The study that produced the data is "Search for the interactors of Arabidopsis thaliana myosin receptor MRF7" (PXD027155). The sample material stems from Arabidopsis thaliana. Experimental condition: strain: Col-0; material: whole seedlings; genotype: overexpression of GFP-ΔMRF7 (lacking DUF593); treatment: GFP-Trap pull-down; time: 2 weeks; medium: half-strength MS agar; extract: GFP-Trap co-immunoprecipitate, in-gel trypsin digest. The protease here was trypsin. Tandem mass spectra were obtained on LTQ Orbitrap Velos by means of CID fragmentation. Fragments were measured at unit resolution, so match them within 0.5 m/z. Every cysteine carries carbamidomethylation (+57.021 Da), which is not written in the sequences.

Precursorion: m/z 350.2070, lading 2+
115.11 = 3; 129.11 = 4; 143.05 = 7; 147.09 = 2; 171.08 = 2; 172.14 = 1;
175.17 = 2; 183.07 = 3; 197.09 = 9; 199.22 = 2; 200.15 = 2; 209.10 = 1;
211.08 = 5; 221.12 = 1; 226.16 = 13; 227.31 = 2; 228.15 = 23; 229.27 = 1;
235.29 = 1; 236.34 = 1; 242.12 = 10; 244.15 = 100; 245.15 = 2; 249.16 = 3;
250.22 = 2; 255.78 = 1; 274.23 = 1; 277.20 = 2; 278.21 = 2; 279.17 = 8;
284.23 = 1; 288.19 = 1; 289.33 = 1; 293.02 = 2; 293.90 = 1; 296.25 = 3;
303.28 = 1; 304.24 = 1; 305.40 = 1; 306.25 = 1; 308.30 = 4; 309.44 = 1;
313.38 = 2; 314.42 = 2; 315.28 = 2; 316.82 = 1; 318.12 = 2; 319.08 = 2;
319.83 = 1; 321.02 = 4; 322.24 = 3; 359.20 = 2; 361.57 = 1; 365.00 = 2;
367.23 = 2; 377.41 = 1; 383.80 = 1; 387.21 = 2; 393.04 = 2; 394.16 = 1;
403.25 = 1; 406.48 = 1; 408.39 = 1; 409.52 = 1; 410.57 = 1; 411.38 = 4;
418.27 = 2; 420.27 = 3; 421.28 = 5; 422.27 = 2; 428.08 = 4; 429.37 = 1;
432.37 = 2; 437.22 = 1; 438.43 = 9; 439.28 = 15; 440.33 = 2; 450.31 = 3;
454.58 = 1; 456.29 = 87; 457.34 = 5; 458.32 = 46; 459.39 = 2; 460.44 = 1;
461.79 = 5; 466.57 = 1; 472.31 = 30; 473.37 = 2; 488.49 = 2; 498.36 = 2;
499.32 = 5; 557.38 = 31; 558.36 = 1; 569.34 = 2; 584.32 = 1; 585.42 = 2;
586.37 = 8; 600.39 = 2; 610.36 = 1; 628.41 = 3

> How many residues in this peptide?
It has 7 residues.

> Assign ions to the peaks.
129.11 (y1-H2O+) | 143.05 (a2+) | 147.09 (y1+) | 226.16 (y2-H2O+) | 228.15 (b3+) | 244.15 (y2+) | 438.43 (b5-H2O+) | 456.29 (b5+) | 457.34 (b5+ isotope) | 472.31 (y4+) | 473.37 (y4+ isotope) | 628.41 (y6+)

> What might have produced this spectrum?
#1 AVGVEPK 0.85
#2 none of these 0.15

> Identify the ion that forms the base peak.
That's y2+ at m/z 244.15, in other words the last 2 residues (PK), charge 1+.

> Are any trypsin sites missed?
Missed cleavages: none.

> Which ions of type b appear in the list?
b3 and b5.